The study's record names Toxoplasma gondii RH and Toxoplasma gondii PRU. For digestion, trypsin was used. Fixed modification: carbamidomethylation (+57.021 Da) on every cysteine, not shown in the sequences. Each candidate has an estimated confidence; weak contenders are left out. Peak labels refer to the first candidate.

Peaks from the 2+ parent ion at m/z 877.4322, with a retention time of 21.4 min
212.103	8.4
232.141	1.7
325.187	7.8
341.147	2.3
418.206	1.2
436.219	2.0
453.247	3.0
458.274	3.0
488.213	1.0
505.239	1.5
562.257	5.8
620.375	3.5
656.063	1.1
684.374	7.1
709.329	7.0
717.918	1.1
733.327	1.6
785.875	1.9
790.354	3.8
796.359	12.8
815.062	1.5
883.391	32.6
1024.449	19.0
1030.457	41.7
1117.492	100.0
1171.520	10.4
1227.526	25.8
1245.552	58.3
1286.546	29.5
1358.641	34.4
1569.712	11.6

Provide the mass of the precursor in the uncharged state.
1752.850 Da; that is (m/z − 1.00728) times 2.

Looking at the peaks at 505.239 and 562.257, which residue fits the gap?
They sit 57.018 apart, and that matches glycine (G) (residue mass 57.021).

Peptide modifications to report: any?
No.

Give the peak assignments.
1117.492 y11
1245.552 y12
1030.457 y10
1358.641 y13
883.391 y9
796.359 y8
212.103 PN internal
325.187 LPN internal
709.329 y7
562.257 y6
453.247 PNLQ internal
232.141 y2
505.239 y5
418.206 y4
488.213 y5-NH3

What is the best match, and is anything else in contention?
#1 ALPNLQSFSSFGSGEGR [99%]
Apparently also in the isolation window: IEPQDFFSGCDSPVR/2 at m/z 877.39, with y4 458.274, y6 733.327, y7 790.354, y9 1024.449, y10 1171.520, y11 1286.546